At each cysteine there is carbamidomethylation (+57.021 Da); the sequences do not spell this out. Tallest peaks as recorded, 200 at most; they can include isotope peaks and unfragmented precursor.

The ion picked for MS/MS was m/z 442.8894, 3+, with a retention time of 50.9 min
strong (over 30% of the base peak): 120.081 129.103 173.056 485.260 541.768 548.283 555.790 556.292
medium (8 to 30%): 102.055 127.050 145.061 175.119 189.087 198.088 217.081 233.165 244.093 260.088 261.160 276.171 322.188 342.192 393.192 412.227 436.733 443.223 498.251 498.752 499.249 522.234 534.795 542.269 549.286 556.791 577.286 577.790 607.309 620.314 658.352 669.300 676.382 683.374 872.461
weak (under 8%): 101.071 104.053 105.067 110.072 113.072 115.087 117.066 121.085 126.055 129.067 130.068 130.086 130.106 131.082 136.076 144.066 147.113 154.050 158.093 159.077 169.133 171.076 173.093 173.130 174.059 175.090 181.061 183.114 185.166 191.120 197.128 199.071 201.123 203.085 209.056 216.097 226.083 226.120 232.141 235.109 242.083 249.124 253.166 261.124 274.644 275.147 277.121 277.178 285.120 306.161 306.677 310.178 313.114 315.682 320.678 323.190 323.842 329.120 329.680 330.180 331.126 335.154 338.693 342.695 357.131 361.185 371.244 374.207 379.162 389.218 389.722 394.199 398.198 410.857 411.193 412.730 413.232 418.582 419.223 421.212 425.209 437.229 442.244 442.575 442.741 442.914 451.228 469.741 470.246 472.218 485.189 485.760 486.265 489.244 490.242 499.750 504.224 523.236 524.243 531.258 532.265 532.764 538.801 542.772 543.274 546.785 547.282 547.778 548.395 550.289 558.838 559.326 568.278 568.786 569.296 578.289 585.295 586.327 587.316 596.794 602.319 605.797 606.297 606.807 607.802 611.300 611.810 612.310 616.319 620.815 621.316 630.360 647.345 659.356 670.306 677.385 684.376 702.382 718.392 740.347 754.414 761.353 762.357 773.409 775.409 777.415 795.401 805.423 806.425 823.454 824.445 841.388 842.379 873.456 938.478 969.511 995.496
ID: SELRTAFESMR
Probability correct: 99%
Mods: none | Theoretical neutral mass: 1325.6398 Da | Precursor error: +5.0 ppm | Matched intensity: 27% | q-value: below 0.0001 | Observed mass: 1325.646 Da
Interpreted peaks:
102.055 → imm. E
104.053 → imm. M
120.081 → imm. F
121.085 → imm. F isotope
158.093 → y(1)-NH3
175.119 → y(1)
189.087 → a(2)
199.071 → b(2)-H2O
217.081 → b(2)
306.161 → y(2)
320.678 → b(6)-H2O^2+
329.680 → b(6)^2+
330.180 → b(6)^2+ isotope
335.154 → y(5)^2+
393.192 → y(3)
504.224 → y(4)-H2O
522.234 → y(4)
523.236 → y(4) isotope
524.243 → y(4) 2nd isotope
546.785 → y(9)-H2O^2+
547.282 → y(9)-H2O^2+ isotope
555.790 → y(9)^2+
556.292 → y(9)^2+ isotope
556.791 → y(9)^2+ 2nd isotope
587.316 → b(5)
620.314 → y(10)^2+
620.815 → y(10)^2+ isotope
621.316 → y(10)^2+ 2nd isotope
630.360 → a(6)
658.352 → b(6)
659.356 → b(6) isotope
669.300 → y(5)
670.306 → y(5) isotope
740.347 → y(6)
805.423 → b(7)
806.425 → b(7) isotope
841.388 → y(7)
Likely also present: FLVPPQESQKR (3+, m/z 443.58): b(2) 261.160, y(5) 647.345, y(6) 775.409, y(7) 872.461, y(8) 969.511

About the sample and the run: Experimental condition: material: tempeh; extract: SDS lysate, S-Trap tryptic peptides. The protease here was trypsin. Note that the data were acquired on Orbitrap Exploris 480 with HCD fragmentation.